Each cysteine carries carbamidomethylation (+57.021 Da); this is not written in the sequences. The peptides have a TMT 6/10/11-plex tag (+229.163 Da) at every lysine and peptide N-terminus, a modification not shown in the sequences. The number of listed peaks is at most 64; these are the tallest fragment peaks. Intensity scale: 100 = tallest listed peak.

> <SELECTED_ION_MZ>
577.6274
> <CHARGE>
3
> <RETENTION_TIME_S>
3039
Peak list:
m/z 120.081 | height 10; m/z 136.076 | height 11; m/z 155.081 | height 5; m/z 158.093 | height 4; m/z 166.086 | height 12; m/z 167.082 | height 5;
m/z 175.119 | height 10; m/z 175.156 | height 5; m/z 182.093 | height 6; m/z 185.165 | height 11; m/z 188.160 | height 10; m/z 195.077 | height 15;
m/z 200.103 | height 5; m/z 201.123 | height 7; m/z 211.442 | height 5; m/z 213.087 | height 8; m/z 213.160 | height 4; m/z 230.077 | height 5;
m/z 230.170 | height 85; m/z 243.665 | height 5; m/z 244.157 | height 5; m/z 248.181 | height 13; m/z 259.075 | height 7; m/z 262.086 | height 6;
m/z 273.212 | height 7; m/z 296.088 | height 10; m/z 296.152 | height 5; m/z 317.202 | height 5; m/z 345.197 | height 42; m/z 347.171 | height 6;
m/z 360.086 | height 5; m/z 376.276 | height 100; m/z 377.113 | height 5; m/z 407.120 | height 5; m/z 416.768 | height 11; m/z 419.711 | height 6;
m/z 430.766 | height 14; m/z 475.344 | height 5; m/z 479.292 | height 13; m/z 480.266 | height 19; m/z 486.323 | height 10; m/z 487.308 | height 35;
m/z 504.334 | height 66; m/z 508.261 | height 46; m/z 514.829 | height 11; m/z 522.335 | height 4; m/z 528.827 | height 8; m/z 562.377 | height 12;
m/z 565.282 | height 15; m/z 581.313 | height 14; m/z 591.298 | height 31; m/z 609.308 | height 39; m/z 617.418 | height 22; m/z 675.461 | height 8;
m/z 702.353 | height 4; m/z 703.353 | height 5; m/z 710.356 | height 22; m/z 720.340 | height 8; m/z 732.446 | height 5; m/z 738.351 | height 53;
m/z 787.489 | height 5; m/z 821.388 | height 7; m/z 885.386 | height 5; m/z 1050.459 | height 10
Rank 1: DYTEM(ox)NDLQK
Match confidence: 0.99
PTMs: oxidation on M5
Mass error: +0.3 ppm
From protein: Glutathione peroxidase 1 (Gpx1, P11352)
Position in protein: 53-62
Organism: Mus musculus
Neutral mass: 1729.860 Da
Residues whose order the peaks leave open: none
Explained peaks: 376.276 = y1 +K; 504.334 = y2 +Q; 617.418 = y3 +L; 732.446 = y4 +D; 345.197 = b1 +D; 508.261 = b2 +Y; 609.308 = b3 +T; 738.351 = b4 +E; 885.386 = b5 +M(ox); 486.323 = y2-18; 487.308 = y2-17; 244.157 = y2-17^2; 591.298 = b3-18; 720.340 = b4-18; 821.388 = b5-64; 1050.459 = b7-64; 317.202 = a1; 480.266 = a2; 581.313 = a3; 710.356 = a4; 230.077 = int(ND); 262.086 = int(M(ox)N); 377.113 = int(M(ox)ND); 136.076 = immonium Y; 230.170 = tag ion

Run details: Species sampled: Mus musculus. The sample: material: liver. The protein sample was treated with trypsin for digestion. Measured on Q Exactive HF.